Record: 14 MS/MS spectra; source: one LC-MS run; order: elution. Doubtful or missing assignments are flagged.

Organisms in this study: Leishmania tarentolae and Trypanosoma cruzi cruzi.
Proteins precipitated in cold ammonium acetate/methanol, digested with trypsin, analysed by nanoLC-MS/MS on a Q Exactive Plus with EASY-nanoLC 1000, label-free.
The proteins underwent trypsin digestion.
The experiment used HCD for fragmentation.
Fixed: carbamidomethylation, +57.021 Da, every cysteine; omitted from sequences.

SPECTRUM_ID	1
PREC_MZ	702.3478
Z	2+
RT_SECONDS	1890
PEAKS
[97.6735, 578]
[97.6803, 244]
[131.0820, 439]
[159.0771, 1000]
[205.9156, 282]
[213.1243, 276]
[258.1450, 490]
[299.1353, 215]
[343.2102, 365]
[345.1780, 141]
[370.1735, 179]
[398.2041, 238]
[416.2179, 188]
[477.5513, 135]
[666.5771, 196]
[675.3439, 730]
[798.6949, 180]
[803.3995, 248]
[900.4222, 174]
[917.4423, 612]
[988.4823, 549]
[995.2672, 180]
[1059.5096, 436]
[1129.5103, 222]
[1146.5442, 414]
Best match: SAVSAANQGSSTPAR
Certainty: 99%
Peaks accounted for:
* 131.0820 = a2
* 159.0771 = b2
* 258.1450 = b3
* 343.2102 = y3
* 345.1780 = b4
* 398.2041 = b5-H2O
* 416.2179 = b5
* 675.3439 = y7
* 803.3995 = y8
* 900.4222 = y9-NH3
* 917.4423 = y9
* 988.4823 = y10
* 1059.5096 = y11
* 1129.5103 = y12-NH3
* 1146.5442 = y12

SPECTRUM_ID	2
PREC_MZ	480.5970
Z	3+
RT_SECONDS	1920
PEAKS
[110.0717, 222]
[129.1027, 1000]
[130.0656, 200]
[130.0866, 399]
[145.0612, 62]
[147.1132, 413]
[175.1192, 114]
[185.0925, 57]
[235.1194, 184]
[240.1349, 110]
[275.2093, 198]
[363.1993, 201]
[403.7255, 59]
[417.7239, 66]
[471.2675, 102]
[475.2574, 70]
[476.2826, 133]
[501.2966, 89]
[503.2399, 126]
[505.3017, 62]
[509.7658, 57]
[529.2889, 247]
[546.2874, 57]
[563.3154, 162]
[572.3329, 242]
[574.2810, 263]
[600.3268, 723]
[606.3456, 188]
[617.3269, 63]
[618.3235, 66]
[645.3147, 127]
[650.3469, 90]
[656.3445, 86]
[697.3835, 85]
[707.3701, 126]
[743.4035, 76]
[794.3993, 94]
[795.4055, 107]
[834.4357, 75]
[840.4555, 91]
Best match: RVSWAPHTTEKK
Certainty: 99%
Peaks accounted for:
* 110.0717 = immonium H
* 129.1027 = y1-H2O
* 130.0866 = y1-NH3
* 147.1132 = y1
* 235.1194 = internal PH
* 275.2093 = y2
* 363.1993 = y6-H2O 2+
* 417.7239 = b7 2+
* 501.2966 = a4
* 505.3017 = y4
* 509.7658 = b9-H2O 2+
* 529.2889 = b4
* 572.3329 = a5
* 574.2810 = b10-H2O 2+
* 600.3268 = b5
* 606.3456 = y5
* 697.3835 = b6
* 743.4035 = y6
* 834.4357 = b7
* 840.4555 = y7
Probable co-eluting peptide: RVCSAASGSSLSTR, charge 3, m/z 480.24; its peaks: y1 175.1192, y4 476.2826, b4 503.2399, y5 563.3154, b6 645.3147, y6 650.3469, y7 707.3701, y8 794.3993

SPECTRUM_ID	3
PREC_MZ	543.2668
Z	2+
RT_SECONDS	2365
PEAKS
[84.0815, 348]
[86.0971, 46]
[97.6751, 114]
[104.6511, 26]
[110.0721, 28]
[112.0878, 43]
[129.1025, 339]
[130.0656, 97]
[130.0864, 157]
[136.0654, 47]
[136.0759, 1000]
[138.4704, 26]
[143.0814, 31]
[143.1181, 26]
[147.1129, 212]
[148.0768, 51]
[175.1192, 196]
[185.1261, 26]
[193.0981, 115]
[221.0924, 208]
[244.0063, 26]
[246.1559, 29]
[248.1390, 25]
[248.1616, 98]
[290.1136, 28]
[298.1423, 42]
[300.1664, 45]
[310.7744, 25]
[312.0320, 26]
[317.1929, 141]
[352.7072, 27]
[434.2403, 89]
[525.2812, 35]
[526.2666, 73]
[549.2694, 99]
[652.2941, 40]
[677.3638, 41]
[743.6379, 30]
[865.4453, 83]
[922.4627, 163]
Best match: YGSTKDWTK
Certainty: 99%
Peaks accounted for:
* 84.0815 = immonium K-NH3
* 129.1025 = y1-H2O
* 130.0864 = y1-NH3
* 136.0759 = immonium Y
* 147.1129 = y1
* 193.0981 = a2
* 221.0924 = b2
* 248.1616 = y2
* 290.1136 = b3-H2O
* 434.2403 = y3
* 549.2694 = y4
* 652.2941 = b6
* 677.3638 = y5
* 865.4453 = y7
* 922.4627 = y8

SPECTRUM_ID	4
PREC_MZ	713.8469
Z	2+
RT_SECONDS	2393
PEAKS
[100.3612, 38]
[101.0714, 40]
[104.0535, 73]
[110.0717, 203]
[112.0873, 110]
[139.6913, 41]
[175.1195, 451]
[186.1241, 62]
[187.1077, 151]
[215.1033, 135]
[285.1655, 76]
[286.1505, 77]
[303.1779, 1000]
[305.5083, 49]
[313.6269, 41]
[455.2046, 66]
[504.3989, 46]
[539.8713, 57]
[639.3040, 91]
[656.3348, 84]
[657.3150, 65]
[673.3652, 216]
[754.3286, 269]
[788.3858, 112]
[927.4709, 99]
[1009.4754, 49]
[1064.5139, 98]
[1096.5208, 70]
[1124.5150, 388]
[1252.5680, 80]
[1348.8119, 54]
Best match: DVMHRDQIEQR
Certainty: 99%
Peaks accounted for:
* 101.0714 = immonium Q
* 104.0535 = immonium M
* 110.0717 = immonium H
* 112.0873 = immonium R-NH3
* 175.1195 = y1
* 187.1077 = a2
* 215.1033 = b2
* 285.1655 = y2-H2O
* 286.1505 = y2-NH3
* 303.1779 = y2
* 639.3040 = b5
* 656.3348 = y10 2+
* 673.3652 = y5
* 754.3286 = b6
* 788.3858 = y6
* 927.4709 = y7-NH3
* 1064.5139 = y8-NH3
* 1096.5208 = a9
* 1124.5150 = b9
* 1252.5680 = b10

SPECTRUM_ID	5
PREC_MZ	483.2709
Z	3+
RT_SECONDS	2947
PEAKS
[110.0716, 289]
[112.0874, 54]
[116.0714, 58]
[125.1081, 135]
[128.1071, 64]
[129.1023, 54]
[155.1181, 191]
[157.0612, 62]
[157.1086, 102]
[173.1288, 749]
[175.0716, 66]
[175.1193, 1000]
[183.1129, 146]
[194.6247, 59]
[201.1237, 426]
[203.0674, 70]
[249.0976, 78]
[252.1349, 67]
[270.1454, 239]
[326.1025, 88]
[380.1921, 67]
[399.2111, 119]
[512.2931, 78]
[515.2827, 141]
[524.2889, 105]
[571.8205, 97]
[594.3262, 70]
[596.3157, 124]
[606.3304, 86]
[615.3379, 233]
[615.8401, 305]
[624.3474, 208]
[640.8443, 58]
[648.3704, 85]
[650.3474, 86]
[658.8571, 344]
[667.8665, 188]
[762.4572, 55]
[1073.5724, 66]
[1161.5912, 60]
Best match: LSSITSSIRDGRR
Certainty: 99%
Peaks accounted for:
* 112.0874 = immonium R-NH3
* 157.0612 = internal SS-H2O
* 157.1086 = y1-H2O
* 173.1288 = a2
* 175.0716 = internal SS
* 175.1193 = y1
* 183.1129 = b2-H2O
* 194.6247 = y3 2+
* 201.1237 = b2
* 252.1349 = y4 2+
* 270.1454 = b3-H2O
* 515.2827 = y9-H2O 2+
* 524.2889 = y9 2+
* 571.8205 = y10-H2O 2+
* 615.3379 = y11-H2O 2+
* 615.8401 = y11-NH3 2+
* 624.3474 = y11 2+
* 658.8571 = y12-H2O 2+
* 667.8665 = y12 2+

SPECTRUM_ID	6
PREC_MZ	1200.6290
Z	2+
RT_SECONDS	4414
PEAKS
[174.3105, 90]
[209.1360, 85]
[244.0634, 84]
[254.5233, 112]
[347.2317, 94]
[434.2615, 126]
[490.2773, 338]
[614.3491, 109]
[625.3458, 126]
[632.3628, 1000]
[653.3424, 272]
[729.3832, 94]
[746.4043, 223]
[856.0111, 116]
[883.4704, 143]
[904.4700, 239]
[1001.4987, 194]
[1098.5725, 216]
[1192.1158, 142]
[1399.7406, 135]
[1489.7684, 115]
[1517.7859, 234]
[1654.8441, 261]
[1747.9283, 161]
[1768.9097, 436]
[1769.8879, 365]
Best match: GIYRYPPGPPPPPGAHNPTSTVK
Certainty: 90%
Peaks accounted for:
* 347.2317 = y3
* 434.2615 = y4
* 490.2773 = b4
* 614.3491 = y6-H2O
* 625.3458 = a5
* 632.3628 = y6
* 653.3424 = b5
* 729.3832 = y7-NH3
* 746.4043 = y7
* 883.4704 = y8
* 904.4700 = b8
* 1098.5725 = b10
* 1192.1158 = precursor-NH3 2+
* 1399.7406 = y14
* 1517.7859 = b15
* 1654.8441 = b16
* 1747.9283 = y18
* 1768.9097 = b17

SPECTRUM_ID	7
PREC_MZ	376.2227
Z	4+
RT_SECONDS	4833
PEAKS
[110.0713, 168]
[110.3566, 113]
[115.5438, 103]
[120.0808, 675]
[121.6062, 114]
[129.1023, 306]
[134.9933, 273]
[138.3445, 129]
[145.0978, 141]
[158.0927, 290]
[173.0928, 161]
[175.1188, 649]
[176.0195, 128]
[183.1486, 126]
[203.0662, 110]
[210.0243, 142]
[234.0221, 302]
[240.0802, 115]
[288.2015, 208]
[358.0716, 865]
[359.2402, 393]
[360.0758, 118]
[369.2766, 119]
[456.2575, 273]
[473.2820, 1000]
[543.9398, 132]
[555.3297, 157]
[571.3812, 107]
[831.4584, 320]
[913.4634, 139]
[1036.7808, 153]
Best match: KKTVTASDVVNALR
Certainty: 90%
Peaks accounted for:
* 129.1023 = b2 2+
* 145.0978 = internal TA-CO
* 158.0927 = y1-NH3
* 173.0928 = internal TA
* 175.1188 = y1
* 203.0662 = internal SD
* 288.2015 = y2
* 359.2402 = y3
* 456.2575 = y4-NH3
* 473.2820 = y4
* 555.3297 = y5-NH3
* 831.4584 = b8

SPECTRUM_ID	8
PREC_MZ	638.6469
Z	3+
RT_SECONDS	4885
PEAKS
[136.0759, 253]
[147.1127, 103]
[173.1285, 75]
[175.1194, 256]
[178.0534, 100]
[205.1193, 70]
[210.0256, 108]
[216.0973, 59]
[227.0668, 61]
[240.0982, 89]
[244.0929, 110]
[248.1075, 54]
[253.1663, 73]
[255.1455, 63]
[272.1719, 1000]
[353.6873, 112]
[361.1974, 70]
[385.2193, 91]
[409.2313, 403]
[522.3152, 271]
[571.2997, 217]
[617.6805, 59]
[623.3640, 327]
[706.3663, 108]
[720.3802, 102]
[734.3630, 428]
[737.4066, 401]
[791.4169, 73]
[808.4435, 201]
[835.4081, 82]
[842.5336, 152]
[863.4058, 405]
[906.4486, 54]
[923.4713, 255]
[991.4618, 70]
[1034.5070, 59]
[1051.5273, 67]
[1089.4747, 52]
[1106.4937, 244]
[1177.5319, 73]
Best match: LRDWYEQDANTLHPR
Certainty: 90%
Peaks accounted for:
* 136.0759 = immonium Y
* 175.1194 = y1
* 205.1193 = y3 2+
* 216.0973 = internal NT
* 244.0929 = internal QD
* 253.1663 = b2-NH3
* 255.1455 = y2-NH3
* 272.1719 = y2
* 385.2193 = b3
* 409.2313 = y3
* 522.3152 = y4
* 571.2997 = b4
* 623.3640 = y5
* 706.3663 = a5
* 720.3802 = y6-NH3
* 734.3630 = b5
* 737.4066 = y6
* 791.4169 = y7-NH3
* 808.4435 = y7
* 835.4081 = a6
* 863.4058 = b6
* 906.4486 = y8-NH3
* 923.4713 = y8
* 991.4618 = b7
* 1034.5070 = y9-NH3
* 1051.5273 = y9
* 1089.4747 = b8-NH3
* 1106.4937 = b8
* 1177.5319 = b9

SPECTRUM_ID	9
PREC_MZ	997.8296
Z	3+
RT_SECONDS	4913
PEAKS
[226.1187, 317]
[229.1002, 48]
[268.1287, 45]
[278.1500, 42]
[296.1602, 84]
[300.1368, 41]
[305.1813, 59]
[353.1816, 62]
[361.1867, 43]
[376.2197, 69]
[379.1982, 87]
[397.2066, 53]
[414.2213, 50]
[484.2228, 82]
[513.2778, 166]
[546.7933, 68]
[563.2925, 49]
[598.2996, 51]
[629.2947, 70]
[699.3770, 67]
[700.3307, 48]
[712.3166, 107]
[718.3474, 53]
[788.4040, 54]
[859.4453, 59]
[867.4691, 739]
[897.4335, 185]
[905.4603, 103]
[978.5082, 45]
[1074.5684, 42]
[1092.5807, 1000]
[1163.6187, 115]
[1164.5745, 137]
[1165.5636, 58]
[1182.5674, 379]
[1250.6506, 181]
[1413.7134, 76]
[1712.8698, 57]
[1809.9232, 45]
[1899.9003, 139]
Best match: GKPMPSPAMPSTPPTTYSAPQPASVHAASK
Certainty: 90%
Peaks accounted for:
* 226.1187 = internal PQ
* 229.1002 = internal PM
* 278.1500 = internal TPP-H2O
* 296.1602 = internal TPP
* 300.1368 = internal PAM
* 305.1813 = y3
* 353.1816 = internal PSPA
* 376.2197 = y4
* 397.2066 = internal TPPT
* 414.2213 = b4
* 484.2228 = internal PSPAM
* 513.2778 = y5
* 546.7933 = y11 2+
* 563.2925 = internal PASVHA
* 598.2996 = b6
* 699.3770 = y7
* 867.4691 = y9
* 897.4335 = b9
* 905.4603 = y18 2+
* 978.5082 = y10-NH3
* 1074.5684 = y11-H2O
* 1092.5807 = y11
* 1163.6187 = y12
* 1182.5674 = b12
* 1250.6506 = y13
* 1413.7134 = y14
* 1712.8698 = y17
* 1809.9232 = y18
* 1899.9003 = b19

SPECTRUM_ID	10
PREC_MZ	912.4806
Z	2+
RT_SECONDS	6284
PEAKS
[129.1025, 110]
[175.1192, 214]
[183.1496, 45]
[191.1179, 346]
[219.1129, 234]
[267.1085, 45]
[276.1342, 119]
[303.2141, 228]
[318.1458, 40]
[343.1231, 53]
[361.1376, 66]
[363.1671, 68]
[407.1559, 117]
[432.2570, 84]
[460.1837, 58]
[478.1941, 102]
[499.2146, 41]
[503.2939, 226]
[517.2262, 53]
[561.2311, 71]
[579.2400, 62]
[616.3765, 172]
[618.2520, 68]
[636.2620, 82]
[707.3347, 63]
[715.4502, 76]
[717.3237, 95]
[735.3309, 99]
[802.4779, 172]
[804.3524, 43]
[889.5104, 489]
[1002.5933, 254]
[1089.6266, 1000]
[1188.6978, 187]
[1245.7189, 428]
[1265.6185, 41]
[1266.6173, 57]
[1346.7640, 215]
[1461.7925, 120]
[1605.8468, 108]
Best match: AFGSDTGVSLSSVIAEKR
Certainty: 99%
Peaks accounted for:
* 175.1192 = y1
* 191.1179 = a2
* 219.1129 = b2
* 276.1342 = b3
* 303.2141 = y2
* 361.1376 = internal GSDT
* 363.1671 = b4
* 407.1559 = internal FGSD
* 432.2570 = y3
* 460.1837 = b5-H2O
* 478.1941 = b5
* 503.2939 = y4
* 561.2311 = b6-H2O
* 579.2400 = b6
* 616.3765 = y5
* 618.2520 = b7-H2O
* 636.2620 = b7
* 707.3347 = a8
* 715.4502 = y6
* 717.3237 = b8-H2O
* 735.3309 = b8
* 802.4779 = y7
* 804.3524 = b9-H2O
* 889.5104 = y8
* 1002.5933 = y9
* 1089.6266 = y10
* 1188.6978 = y11
* 1245.7189 = y12
* 1346.7640 = y13
* 1461.7925 = y14
* 1605.8468 = y16

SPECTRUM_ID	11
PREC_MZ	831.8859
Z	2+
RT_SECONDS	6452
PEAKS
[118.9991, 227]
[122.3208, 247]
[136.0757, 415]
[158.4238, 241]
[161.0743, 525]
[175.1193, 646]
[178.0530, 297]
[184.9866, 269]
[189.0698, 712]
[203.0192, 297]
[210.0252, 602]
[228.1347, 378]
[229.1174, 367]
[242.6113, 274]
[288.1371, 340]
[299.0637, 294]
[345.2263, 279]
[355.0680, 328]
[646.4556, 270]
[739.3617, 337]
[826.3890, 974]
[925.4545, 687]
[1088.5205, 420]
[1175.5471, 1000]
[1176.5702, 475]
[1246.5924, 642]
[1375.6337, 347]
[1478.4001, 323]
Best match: GMVEASYVSCAYGIR
Certainty: 99%
Peaks accounted for:
* 136.0757 = immonium Y
* 161.0743 = a2
* 175.1193 = y1
* 189.0698 = b2
* 229.1174 = internal VE
* 288.1371 = b3
* 345.2263 = y3
* 739.3617 = y6
* 826.3890 = y7
* 925.4545 = y8
* 1088.5205 = y9
* 1175.5471 = y10
* 1246.5924 = y11
* 1375.6337 = y12

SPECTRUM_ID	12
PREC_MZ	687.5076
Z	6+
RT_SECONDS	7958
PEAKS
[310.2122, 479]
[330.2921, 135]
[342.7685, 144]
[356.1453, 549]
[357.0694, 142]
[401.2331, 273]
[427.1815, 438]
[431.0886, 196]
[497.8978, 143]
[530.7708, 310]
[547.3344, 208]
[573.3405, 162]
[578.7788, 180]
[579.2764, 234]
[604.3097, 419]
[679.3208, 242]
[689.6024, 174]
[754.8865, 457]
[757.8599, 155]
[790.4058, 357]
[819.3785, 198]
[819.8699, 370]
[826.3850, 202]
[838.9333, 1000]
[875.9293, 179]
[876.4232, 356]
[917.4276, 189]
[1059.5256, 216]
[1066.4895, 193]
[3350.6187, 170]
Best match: SPPEEAWTSHEDAVERFYAIKPASTIFGSDLDRLER
Certainty: 60%
Peaks accounted for:
* 356.1453 = internal PEE
* 401.2331 = y6 2+
* 427.1815 = internal PEEA
* 530.7708 = y9 2+
* 573.3405 = y4
* 604.3097 = y10 2+
* 754.8865 = y13 2+
* 790.4058 = y14 2+
* 838.9333 = y15 2+

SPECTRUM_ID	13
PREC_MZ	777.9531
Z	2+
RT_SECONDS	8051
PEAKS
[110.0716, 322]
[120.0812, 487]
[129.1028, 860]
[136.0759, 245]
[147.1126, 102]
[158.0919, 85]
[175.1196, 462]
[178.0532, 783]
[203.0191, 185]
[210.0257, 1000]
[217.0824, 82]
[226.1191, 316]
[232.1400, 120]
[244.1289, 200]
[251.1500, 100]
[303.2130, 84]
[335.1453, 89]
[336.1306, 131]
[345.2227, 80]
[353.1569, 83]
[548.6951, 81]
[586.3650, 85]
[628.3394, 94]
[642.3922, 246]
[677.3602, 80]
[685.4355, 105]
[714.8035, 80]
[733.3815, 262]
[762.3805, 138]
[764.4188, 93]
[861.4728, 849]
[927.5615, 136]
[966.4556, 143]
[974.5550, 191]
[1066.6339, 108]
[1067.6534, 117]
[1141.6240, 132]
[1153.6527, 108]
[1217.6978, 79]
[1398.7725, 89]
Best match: VGDTVREIVQLLGR
Certainty: 99%
Peaks accounted for:
* 129.1028 = a2
* 158.0919 = y1-NH3
* 175.1196 = y1
* 232.1400 = y2
* 244.1289 = a3
* 345.2227 = y3
* 586.3650 = y5
* 628.3394 = b6
* 642.3922 = y11 2+
* 685.4355 = y6
* 927.5615 = y8
* 1066.6339 = y9-NH3
Probable co-eluting peptide: QSHLLNCFIDKLPFWQRK, charge 3, m/z 777.41; its peaks: y1 147.1126, y2 303.2130, b3 353.1569, y5 764.4188, y6 861.4728, y7 974.5550

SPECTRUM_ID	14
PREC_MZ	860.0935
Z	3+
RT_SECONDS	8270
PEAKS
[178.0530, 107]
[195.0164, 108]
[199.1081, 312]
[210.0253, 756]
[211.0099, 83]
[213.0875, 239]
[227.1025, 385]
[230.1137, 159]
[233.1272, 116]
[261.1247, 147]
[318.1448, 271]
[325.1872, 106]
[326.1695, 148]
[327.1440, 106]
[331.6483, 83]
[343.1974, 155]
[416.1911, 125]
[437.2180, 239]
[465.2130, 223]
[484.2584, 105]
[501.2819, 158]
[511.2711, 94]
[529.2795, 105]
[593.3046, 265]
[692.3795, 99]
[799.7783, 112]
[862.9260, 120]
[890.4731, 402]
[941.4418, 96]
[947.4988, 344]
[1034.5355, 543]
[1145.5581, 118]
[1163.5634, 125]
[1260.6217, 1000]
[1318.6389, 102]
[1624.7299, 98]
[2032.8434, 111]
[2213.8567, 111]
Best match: WSAALPDIPYGFPESGPTVFAAER
Certainty: 90%
Peaks accounted for:
* 199.1081 = internal PT
* 213.0875 = internal PD
* 227.1025 = internal PE
* 230.1137 = internal SAA
* 233.1272 = internal PY-CO
* 261.1247 = internal PY
* 318.1448 = internal PYG
* 326.1695 = internal LPD
* 327.1440 = b3-H2O
* 343.1974 = internal SAAL
* 416.1911 = b4
* 465.2130 = internal PYGF
* 501.2819 = a5
* 511.2711 = b5-H2O
* 529.2795 = b5
* 593.3046 = y5
* 692.3795 = y6
* 862.9260 = y16 2+
* 890.4731 = y8
* 947.4988 = y9
* 1034.5355 = y10
* 1145.5581 = y11-H2O
* 1163.5634 = y11
* 1260.6217 = y12
* 1318.6389 = b12